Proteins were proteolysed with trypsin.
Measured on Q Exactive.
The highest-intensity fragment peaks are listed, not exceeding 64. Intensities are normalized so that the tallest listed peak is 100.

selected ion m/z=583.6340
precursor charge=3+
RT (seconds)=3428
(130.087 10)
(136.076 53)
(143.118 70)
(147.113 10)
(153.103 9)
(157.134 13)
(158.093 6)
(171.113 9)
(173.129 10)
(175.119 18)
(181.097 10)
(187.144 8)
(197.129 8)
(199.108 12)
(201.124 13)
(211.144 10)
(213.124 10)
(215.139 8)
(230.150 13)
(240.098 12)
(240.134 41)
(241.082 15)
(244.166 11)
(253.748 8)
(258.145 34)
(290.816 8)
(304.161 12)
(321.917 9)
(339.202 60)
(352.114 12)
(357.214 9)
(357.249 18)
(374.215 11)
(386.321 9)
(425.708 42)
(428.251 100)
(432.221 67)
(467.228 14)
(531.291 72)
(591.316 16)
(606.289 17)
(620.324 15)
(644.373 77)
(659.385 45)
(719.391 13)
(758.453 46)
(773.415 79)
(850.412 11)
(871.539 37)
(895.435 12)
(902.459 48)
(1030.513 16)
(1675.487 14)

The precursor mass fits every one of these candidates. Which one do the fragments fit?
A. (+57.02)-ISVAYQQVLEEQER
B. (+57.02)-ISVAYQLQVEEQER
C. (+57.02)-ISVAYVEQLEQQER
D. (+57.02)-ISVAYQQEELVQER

Candidate D, (+57.02)-ISVAYQQEELVQER. Number of matched b and y ions: 10 for A, 9 for B, 8 for C and 13 for D.

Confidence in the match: 0.90
Explained peaks: 175.119 y1; 304.161 y2; 432.221 y3; 531.291 y4; 644.373 y5; 773.415 y6; 902.459 y7; 1030.513 y8; 171.113 b1; 258.145 b2; 357.214 b3; 428.251 b4; 591.316 b5; 158.093 y1-NH3; 240.134 b2-H2O; 339.202 b3-H2O; 143.118 a1; 230.150 a2; 136.076 immonium Y